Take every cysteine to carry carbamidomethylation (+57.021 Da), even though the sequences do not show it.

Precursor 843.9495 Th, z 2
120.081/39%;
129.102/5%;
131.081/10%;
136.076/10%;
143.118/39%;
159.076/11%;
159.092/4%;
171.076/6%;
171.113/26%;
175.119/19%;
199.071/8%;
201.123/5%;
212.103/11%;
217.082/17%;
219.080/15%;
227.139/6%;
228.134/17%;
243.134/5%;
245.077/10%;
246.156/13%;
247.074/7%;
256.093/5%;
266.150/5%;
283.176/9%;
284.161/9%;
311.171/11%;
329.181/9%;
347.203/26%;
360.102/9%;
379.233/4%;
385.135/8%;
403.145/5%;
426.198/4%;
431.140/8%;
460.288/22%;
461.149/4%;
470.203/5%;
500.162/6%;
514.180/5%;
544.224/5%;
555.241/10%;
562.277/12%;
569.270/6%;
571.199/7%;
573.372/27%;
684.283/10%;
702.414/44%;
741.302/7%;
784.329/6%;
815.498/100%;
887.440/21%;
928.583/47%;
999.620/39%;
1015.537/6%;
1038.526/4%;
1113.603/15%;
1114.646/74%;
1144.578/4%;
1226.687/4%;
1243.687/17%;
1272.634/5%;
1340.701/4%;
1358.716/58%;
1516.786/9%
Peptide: GLGTN[+0.9840]EDAILELLTAR (firm)
Mods: deamidation on N5 | Molecular formula: C72H123N19O27 | Mass error: +0.5 ppm | Stretches of unproven order: G1-L2
Fragment ions: y1 = 175.119, y2 = 246.156, y3 = 347.203, y4 = 460.288, y5 = 573.372, y6 = 702.414, y7 = 815.498, y8 = 928.583, y9 = 999.620, y10 = 1114.646, y11 = 1243.687, y12 = 1358.716, y14 = 1516.786, b2 = 171.113, b3 = 228.134, b4 = 329.181, b13 = 1340.701, b4-H2O = 311.171, b5-H2O = 426.198, b6-H2O = 555.241, b8-H2O = 741.302, a2 = 143.118, internal-GT-CO = 131.081, internal-GT = 159.076, internal-TN[+0.9840]-H2O = 199.071, internal-TN[+0.9840] = 217.082, internal-LE = 243.134, internal-N[+0.9840]E = 245.077, internal-N[+0.9840]ED = 360.102, internal-GTN[+0.9840]E = 403.145, internal-N[+0.9840]EDA = 431.140, internal-TN[+0.9840]ED = 461.149

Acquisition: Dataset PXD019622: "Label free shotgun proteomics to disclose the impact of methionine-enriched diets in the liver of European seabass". The sample comes from Dicentrarchus labrax. Experimental condition: material: liver; time: 85 days of feeding. Protease for the digest: trypsin. Measured on Q Exactive.